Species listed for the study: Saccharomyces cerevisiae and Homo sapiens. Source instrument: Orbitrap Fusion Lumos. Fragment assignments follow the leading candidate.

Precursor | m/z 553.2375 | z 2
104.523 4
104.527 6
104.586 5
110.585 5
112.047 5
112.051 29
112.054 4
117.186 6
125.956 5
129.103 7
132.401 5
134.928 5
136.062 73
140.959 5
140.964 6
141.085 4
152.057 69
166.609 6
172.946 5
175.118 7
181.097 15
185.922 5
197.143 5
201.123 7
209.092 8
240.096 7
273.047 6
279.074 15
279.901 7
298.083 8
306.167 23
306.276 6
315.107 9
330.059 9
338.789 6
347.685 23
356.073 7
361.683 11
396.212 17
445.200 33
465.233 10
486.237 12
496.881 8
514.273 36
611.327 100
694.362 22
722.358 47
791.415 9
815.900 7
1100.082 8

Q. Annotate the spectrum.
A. 175.118 (y1) | 514.273 (y5) | 611.327 (y6) | 306.167 (y6++) | 445.200 (y8++) | 694.362 (y7-H3PO4) | 347.685 (y7-H3PO4++) | 791.415 (y8-H3PO4) | 396.212 (y8-H3PO4++)

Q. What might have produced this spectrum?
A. [+42.0106]-SSPT[+79.9663]PPGGQR 0.99